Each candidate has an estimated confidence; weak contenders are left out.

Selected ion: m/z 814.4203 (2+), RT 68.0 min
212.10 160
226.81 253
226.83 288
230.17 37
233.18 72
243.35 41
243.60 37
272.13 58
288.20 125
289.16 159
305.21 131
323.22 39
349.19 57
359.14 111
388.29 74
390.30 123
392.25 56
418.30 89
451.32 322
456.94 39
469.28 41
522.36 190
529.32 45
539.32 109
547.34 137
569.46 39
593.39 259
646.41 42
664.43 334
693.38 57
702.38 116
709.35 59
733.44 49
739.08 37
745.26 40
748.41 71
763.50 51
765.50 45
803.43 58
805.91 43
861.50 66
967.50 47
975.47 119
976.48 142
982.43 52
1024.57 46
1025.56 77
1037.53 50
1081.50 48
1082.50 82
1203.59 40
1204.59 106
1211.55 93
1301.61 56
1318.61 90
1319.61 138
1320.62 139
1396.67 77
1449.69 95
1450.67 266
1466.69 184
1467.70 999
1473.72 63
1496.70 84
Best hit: (tmtpro)-IEVSQYWENR
ID confidence: 0.90
Formula: C67[13C]7H111N17[15N]2O22
Theoretical neutral mass: 1626.8327 Da
Backbone bonds with an ion: 7 of 9
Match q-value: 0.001
Species: Bdellovibrio bacteriovorus
Observed mass: 1626.826 Da
Order not shown by the fragments: W7-E8, N9-R10
Matched peaks: y2-NH3 = 272.13; y2 = 289.16; intact tag = 305.21; a1 = 390.30; b1 = 418.30; b2 = 547.34; b3 = 646.41; b4 = 733.44; precursor-NH3^2 = 805.91; b5 = 861.50; y7 = 982.43; b6 = 1024.57; y8 = 1081.50
Probable second peptide in the scan: (tmtpro)-SFYTGDLDDPNM(ox)VAAAK(tmtpro)/3 at m/z 813.75, with y1 = 451.32; y2 = 522.36; b2 = 539.32; y3 = 593.39; y4 = 664.43; b3 = 702.38; y5 = 763.50; b6 = 975.47; b8 = 1203.59; b9 = 1318.61

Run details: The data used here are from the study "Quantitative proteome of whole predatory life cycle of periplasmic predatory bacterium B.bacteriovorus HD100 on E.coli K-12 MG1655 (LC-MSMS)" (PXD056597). Species: Bdellovibrio bacteriovorus HD100. Recorded for this sample: strain: HD100 and K-12 MG1655; material: cell pellet; genotype: wild type; medium: Ca/HEPES buffer. Proteins were digested with trypsin. What were the spectra measured on? Orbitrap Fusion Lumos.